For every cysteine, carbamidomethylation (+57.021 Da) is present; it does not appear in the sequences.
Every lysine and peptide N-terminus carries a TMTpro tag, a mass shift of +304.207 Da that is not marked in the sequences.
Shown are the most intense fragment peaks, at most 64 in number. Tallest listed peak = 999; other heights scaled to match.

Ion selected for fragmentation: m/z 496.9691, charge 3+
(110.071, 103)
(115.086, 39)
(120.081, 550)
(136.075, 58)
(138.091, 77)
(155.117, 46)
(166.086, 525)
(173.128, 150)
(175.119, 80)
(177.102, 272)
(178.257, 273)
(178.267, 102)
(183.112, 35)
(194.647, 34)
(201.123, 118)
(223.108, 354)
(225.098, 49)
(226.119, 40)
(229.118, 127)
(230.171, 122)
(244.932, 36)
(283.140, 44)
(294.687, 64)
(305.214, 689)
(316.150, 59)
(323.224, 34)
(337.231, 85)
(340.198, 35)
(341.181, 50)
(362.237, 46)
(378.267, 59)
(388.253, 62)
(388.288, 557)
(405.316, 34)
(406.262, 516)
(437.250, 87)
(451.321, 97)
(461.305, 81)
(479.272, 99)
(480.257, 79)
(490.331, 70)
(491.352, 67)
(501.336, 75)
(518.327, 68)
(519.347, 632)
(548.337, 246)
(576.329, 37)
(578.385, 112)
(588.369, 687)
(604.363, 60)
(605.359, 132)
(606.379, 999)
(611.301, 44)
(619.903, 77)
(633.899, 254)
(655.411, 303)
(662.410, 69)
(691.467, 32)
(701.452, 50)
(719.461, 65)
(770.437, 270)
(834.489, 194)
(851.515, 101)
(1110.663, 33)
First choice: TLSIDKGF
Probability correct: 99%
Molecular formula: C56[13C]14H115N11[15N]4O19
Theoretical neutral mass: 1487.8845 Da
Share of listed intensity explained: 70%
Cleavages seen: 7 of 7
Protein match: ATP-dependent 6-phosphofructokinase, liver type (Pfkl, P12382)
Location: 773-780
Taxon: Mus musculus
Residues the ladder does not order: none
Labelled peaks: 166.086 (y1), 223.108 (y2), 655.411 (y3), 770.437 (y4), 406.262 (b1), 519.347 (b2), 606.379 (b3), 719.461 (b4), 834.489 (b5), 633.899 (b6++), 662.410 (b7++), 501.336 (b2-H2O), 588.369 (b3-H2O), 701.452 (b4-H2O), 378.267 (a1), 491.352 (a2), 578.385 (a3), 691.467 (a4), 173.128 (int. LS-CO), 183.112 (int. LS-H2O), 201.123 (int. LS), 229.118 (int. ID), 316.150 (int. SID), 490.331 (int. KG), 548.337 (int. DK), 605.359 (int. DKG), 120.081 (F immonium), 305.214 (whole tag)

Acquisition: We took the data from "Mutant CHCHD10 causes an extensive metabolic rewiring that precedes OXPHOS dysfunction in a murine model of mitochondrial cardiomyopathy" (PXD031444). Material from Mus musculus was analysed. Recorded for this sample: material: heart. Digest: trypsin. Mass spectrometer Orbitrap Fusion Lumos, fragmentation HCD.